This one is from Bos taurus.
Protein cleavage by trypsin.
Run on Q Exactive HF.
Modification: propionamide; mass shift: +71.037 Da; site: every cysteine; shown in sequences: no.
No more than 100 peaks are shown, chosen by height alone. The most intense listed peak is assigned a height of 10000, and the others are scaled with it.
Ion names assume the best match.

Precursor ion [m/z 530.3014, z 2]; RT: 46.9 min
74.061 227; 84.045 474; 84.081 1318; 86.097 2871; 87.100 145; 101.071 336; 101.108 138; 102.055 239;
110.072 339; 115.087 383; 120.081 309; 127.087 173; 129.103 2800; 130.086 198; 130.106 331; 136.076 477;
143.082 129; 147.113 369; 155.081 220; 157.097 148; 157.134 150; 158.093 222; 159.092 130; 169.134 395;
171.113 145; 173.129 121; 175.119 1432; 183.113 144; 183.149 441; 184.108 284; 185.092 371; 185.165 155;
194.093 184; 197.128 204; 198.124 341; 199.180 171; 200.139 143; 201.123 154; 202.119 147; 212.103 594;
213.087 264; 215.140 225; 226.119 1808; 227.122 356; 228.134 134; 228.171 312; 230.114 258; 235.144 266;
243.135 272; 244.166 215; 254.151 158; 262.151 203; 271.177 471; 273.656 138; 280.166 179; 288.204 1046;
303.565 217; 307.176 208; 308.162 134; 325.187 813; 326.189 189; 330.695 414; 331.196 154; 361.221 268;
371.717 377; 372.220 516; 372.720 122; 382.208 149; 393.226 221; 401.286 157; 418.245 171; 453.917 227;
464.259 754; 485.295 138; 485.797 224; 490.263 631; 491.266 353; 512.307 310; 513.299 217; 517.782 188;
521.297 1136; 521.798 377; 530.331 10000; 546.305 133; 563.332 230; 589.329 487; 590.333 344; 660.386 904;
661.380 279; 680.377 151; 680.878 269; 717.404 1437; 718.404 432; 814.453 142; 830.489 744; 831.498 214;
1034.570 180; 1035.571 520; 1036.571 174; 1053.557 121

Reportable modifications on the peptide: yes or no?
Nope.

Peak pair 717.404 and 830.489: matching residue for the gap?
They sit 113.085 apart, and that matches leucine or isoleucine (L/I) (residue mass 113.084).

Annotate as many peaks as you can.
86.097 → immonium L/I
717.404 → y7
175.119 → y1
521.297 → prec-H2O^2+
660.386 → y6
325.187 → b3-H2O
464.259 → y4
830.489 → y8
212.103 → b2-H2O
84.045 → immonium Q-NH3
718.404 → y7 M+1
330.695 → y6^2+
521.798 → prec-H2O^2+ M+1
101.071 → a1
120.081 → immonium F
213.087 → b2-NH3
230.114 → b2
563.332 → y5
74.061 → immonium T
158.093 → y1-NH3
393.226 → y3
831.498 → y8 M+1
326.189 → b3-H2O M+1
254.151 → int. GPV
331.196 → y6^2+ M+1
382.208 → b4-H2O
202.119 → a2
87.100 → immonium L/I M+1
273.656 → y5-NH3^2+
546.305 → y5-NH3

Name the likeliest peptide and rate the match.
QTIGPVAAFR
Estimated confidence: confident, 99%

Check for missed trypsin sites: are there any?
No missed cleavages.

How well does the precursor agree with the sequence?
With a calculated m/z of 530.3009, the error comes to +0.9 ppm.

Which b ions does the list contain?
b2.

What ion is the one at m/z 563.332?
That's y5 at m/z 563.332, in other words the last 5 residues (VAAFR), charge 1+.